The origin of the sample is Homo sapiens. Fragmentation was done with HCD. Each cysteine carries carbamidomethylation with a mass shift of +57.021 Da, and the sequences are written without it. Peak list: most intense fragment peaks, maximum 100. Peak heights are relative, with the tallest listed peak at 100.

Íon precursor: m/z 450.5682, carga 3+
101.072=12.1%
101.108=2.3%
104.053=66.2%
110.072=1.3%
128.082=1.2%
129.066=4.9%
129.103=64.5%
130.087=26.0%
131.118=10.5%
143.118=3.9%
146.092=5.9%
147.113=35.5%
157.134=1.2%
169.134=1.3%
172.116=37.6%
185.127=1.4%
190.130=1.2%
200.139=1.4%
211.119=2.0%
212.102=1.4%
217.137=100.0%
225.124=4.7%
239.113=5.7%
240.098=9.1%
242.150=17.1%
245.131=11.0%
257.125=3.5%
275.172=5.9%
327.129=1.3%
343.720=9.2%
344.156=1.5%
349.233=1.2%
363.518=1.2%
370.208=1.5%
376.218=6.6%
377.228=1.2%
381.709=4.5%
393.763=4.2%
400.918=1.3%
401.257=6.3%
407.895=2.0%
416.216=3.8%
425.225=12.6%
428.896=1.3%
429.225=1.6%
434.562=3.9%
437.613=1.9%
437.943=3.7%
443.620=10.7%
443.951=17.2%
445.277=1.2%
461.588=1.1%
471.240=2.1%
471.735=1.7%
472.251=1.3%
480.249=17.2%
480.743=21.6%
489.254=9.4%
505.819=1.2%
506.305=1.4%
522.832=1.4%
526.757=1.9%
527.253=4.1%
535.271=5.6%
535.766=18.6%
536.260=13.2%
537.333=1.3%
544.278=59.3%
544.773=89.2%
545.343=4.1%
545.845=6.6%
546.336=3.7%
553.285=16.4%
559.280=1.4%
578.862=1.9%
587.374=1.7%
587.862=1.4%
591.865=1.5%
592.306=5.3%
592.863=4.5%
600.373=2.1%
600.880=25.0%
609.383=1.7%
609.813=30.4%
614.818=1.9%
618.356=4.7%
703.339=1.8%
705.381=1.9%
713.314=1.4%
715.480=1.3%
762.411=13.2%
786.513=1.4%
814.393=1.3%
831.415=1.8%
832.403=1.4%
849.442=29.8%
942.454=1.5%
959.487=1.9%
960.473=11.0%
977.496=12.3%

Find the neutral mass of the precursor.
1348.683 Da, obtained as 3 × (m/z − 1.00728).

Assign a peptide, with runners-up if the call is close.
MLQQSGSKNTGAK, confident

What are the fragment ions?
147.113 is y1 +K; 275.172 is y3 +GA; 376.218 is y4 +T; 618.356 is y6 +KN; 705.381 is y7 +S; 762.411 is y8 +G; 381.709 is y8²⁺; 849.442 is y9 +S; 425.225 is y9²⁺; 977.496 is y10 +Q; 489.254 is y10²⁺; 553.285 is y11²⁺ +Q; 245.131 is b2 +ML; 129.103 is y1-H2O; 130.087 is y1-NH3; 200.139 is y2-H2O; 472.251 is y5-H2O; 416.216 is y9-H2O²⁺; 959.487 is y10-H2O; 960.473 is y10-NH3; 480.249 is y10-H2O²⁺; 480.743 is y10-NH3²⁺; 544.278 is y11-H2O²⁺; 544.773 is y11-NH3²⁺; 217.137 is a2; 129.066 is internal GA; 242.150 is internal LQ; 257.125 is internal QQ; 344.156 is internal QQS; 370.208 is internal LQQ; 101.072 is imm(Q); 101.108 is imm(K); 104.053 is imm(M)